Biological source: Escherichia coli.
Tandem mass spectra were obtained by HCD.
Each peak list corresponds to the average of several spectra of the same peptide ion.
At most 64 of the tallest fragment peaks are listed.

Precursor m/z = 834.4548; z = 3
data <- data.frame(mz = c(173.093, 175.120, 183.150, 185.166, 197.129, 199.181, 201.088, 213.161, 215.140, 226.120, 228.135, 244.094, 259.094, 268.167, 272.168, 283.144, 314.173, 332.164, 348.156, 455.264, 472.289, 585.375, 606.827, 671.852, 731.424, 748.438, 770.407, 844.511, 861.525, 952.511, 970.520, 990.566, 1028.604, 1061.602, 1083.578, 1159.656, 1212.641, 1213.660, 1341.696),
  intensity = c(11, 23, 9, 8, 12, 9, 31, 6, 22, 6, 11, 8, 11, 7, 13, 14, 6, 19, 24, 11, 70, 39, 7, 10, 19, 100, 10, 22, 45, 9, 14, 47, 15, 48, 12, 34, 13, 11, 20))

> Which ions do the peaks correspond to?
{"internal AE-CO": 173.093, "y1": 175.120, "internal AE": 201.088, "y4-NH3 2+": 228.135, "internal NE": 244.094, "internal EE": 259.094, "internal AEI": 314.173, "y4-NH3": 455.264, "y4": 472.289, "y5": 585.375, "b11 2+": 606.827, "y6": 748.438, "b7": 770.407, "y7": 861.525, "b9-H2O": 952.511, "b9": 970.520, "y8": 990.566, "y9": 1061.602, "b11": 1212.641, "b11 isotope": 1213.660, "b12": 1341.696}

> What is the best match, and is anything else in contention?
  LKGINEDLSLEEVAEIYLPLSR | 0.99

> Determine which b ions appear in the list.
b7, b9, b11 and b12.